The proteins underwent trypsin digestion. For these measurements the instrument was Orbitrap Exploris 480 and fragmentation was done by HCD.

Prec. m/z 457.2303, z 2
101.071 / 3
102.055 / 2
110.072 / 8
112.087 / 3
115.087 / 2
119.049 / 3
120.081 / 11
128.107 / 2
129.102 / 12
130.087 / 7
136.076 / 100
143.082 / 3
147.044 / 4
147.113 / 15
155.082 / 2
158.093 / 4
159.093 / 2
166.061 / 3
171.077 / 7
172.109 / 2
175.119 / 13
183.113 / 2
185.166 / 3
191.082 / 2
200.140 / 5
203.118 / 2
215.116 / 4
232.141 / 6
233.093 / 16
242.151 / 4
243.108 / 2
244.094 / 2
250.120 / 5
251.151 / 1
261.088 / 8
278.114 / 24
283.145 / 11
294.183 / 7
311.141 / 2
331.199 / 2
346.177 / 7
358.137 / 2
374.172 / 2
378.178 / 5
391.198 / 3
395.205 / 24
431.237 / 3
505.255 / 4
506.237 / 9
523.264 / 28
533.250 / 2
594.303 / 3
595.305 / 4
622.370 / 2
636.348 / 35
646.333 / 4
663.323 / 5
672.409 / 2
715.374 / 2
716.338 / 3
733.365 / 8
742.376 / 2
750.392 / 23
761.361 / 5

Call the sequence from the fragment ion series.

With a charge of 2+, the precursor at m/z 457.2303 amounts to 912.446 Da as a neutral molecule.

We read the y series from the C-terminus, starting from water plus a proton (19.018):
y1 175.119: +156.101 = R
y2 232.141: +57.022 = G
y3 395.205: +163.064 = Y
y4 523.264: +128.059 = Q
y5 636.348: +113.084 = L/I
y6 750.392: +114.044 = N
How far from the last y ion to MH+? 163.06 = Y

b ladder, read from the N-terminal end, beginning with a proton (1.007):
b2 278.114: +277.107 = tentatively N + Y, order unknown
b3 391.198: +113.084 = L/I

The peptide that matches is YNIQYGR, with a calculated mass of 912.445 Da. The mass differences alone cannot distinguish L from I.

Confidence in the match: 99%
Assigned peaks:
- imm. Q, 101.071
- imm. R-NH3, 112.087
- imm. Y, 136.076
- y1-NH3, 158.093
- y1, 175.119
- y2-NH3, 215.116
- y2, 232.141
- internal IQ, 242.151
- a2, 250.120
- b2-NH3, 261.088
- b2, 278.114
- b3-NH3, 374.172
- y3-NH3, 378.178
- b3, 391.198
- y3, 395.205
- y4-H2O, 505.255
- y4-NH3, 506.237
- y4, 523.264
- y5, 636.348
- y6-NH3, 733.365
- y6, 750.392